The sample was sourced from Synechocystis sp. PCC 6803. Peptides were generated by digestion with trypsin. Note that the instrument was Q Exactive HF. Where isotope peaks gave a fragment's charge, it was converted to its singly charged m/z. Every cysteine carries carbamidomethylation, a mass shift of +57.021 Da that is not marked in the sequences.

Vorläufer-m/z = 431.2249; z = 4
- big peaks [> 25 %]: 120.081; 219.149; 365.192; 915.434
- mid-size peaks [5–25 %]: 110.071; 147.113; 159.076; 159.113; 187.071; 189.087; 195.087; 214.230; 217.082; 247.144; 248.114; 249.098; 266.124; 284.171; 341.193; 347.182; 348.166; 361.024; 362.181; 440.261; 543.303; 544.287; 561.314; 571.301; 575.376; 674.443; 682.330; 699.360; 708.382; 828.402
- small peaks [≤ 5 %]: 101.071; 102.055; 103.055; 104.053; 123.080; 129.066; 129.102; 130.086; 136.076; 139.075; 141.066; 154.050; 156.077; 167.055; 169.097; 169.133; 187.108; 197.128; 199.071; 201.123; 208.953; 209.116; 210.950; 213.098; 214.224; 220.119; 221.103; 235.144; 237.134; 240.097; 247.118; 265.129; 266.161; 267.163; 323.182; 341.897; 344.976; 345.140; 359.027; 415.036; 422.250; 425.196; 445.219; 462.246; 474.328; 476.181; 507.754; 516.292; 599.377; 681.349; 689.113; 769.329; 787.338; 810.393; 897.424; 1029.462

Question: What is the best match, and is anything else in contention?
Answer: QHVPVFVSEQMVGHK
ID confidence: 99%

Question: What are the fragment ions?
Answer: y1 147.113, y2 284.171, y3 341.193, y4 440.261, y5 571.301, y6 699.360, y7 828.402, y8 915.434, y9^2 507.754, b2 266.124, b3 365.192, b4 462.246, b5 561.314, b6 708.382, y1-18 129.102, y1-17 130.086, y2-18 266.161, y3-18 323.182, y4-18 422.250, y6-17 682.330, y7-18 810.393, y8-18 897.424, b2-18 248.114, b2-17 249.098, b3-18 347.182, b3-17 348.166, b4-17 445.219, b5-18 543.303, b5-17 544.287, a1 101.071, internal-VS-28 159.113, internal-VS-18 169.097, internal-VP-28 169.133, internal-VS 187.108, internal-SE-28 189.087, internal-GH 195.087, internal-VP 197.128, internal-SE-18 199.071, internal-SE 217.082, internal-VF-28 219.149, internal-HV 237.134, internal-VF 247.144, internal-SEQ 345.140, internal-MVGH 425.196, internal-SEQM 476.181, E immonium 102.055, M immonium 104.053, H immonium 110.071, F immonium 120.081

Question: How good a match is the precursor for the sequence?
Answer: Theory gives m/z 431.2253; the error is then -0.8 ppm.

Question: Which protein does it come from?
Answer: Small ribosomal subunit protein uS19 (rpsS, P73316), residues 56 to 70.